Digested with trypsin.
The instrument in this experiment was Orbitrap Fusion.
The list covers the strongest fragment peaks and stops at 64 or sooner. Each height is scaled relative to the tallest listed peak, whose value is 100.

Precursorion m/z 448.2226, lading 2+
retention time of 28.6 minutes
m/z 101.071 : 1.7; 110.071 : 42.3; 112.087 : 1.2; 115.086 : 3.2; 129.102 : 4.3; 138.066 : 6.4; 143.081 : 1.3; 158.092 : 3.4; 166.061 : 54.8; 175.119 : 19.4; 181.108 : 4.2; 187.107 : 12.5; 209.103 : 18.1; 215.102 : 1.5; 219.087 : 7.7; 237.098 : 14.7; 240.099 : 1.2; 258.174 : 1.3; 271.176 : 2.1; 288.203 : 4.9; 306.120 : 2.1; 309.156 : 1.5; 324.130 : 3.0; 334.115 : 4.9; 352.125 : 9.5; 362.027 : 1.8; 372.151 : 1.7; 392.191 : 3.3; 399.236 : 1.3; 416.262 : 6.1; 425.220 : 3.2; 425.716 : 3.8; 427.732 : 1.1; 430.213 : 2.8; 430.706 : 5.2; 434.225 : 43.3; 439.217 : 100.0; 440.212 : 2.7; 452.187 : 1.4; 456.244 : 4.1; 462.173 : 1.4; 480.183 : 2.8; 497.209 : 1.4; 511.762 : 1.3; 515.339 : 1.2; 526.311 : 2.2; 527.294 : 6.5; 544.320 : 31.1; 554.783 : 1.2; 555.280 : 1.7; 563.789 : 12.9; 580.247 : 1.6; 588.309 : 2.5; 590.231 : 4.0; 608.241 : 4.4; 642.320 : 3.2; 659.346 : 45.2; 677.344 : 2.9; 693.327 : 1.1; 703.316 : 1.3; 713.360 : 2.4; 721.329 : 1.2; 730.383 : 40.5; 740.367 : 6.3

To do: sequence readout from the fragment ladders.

Precursor m/z 448.2226, charge 2+, neutral mass 894.431 Da.

y series, C-terminal end first, starting from the mass of water plus a proton (19.018):
y1 175.119: +156.101 = R
y2 288.203: +113.084 = L/I
y3 416.262: +128.059 = Q
y4 544.320: +128.058 = Q
y5 659.346: +115.026 = D
y6 730.383: +71.037 = A
From the last y ion to the intact peptide (MH+): 165.05 = H with the terminal +27.99

Starting from a proton (1.007), the b series reads from the N-terminus:
b1 166.061: +165.054 = H with the terminal +27.99
b2 237.098: +71.037 = A
b3 352.125: +115.027 = D
b4 480.183: +128.058 = Q
b5 608.241: +128.058 = Q
b6 721.329: +113.088 = L/I
From the last b ion to the whole peptide (MH+, less water): 156.10 = R

[Formyl]-HADQQIR matches; calculated mass 894.431 Da. Note that the steps do not separate L from I.

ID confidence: highly likely, 85%
Fragment matches: 101.071 = Imm-Q | 110.071 = Imm-H | 112.087 = Imm-R-NH3 | 138.066 = a1 | 158.092 = y1-NH3 | 166.061 = b1 | 175.119 = y1 | 209.103 = a2 | 219.087 = b2-H2O | 237.098 = b2 | 271.176 = y2-NH3 | 288.203 = y2 | 324.130 = a3 | 334.115 = b3-H2O | 352.125 = b3 | 372.151 = internal DQQ | 399.236 = y3-NH3 | 416.262 = y3 | 439.217 = precursor-H2O^2+ | 452.187 = a4 | 462.173 = b4-H2O | 480.183 = b4 | 526.311 = y4-H2O | 527.294 = y4-NH3 | 544.320 = y4 | 580.247 = a5 | 590.231 = b5-H2O | 608.241 = b5 | 642.320 = y5-NH3 | 659.346 = y5 | 693.327 = a6 | 703.316 = b6-H2O | 713.360 = y6-NH3 | 721.329 = b6 | 730.383 = y6